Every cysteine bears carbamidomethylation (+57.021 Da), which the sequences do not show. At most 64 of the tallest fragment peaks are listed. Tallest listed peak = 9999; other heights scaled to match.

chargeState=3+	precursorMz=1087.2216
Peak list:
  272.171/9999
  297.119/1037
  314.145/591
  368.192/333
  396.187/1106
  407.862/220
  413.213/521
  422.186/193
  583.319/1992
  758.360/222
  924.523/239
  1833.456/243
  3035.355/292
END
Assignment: QGQVVSVGDYDSDVAKGFSSPLVIIDPVDPR
Confidence: low, 60%
Alternative assignments: n/a
Labelled peaks: y2+ = 272.171 | y5+ = 583.319 | b3+ = 314.145 | b4+ = 413.213 | b3-NH3+ = 297.119 | b4-NH3+ = 396.187

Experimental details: The origin of the sample is Nitrososphaera viennensis EN76. Sample details: strain: EN76; material: cells; treatment: copper limitation (TETA chelator); time: 13 days; extract: TRIzol protein extract. Digestion of the proteins employed trypsin. Spectra were acquired on Q Exactive Plus. Multiply charged fragments may be listed at their singly charged m/z, since the data were charge-deconvoluted.